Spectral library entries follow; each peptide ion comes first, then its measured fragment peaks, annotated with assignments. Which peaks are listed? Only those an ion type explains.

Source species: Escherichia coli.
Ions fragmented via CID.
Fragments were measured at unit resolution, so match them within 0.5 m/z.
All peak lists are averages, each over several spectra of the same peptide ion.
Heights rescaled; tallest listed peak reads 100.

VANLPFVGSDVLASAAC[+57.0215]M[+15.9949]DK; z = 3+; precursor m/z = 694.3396
398.10  17.5 "b4"
399.70  8.4 "y7(2+) or b8(2+)"
569.20  41.3 "y4"
570.20  11.2 "y4 M+1"
598.70  9.7 "y11(2+)"
606.60  12.5 "b12(2+)"
640.20  75.0 "y5"
641.20  35.7 "y5 M+1"
642.40  40.4 "y12(2+) or b13(2+)"
711.30  11.8 "y6"
741.30  19.1 "b7"
757.10  32.5 "b16(2+)"
798.10  23.5 "y7"
842.40  100.0 "y16(2+)"
869.20  29.0 "y8"
956.00  21.2 "y18(2+)"
1099.30  20.3 "b11"
Chance of being right: 99%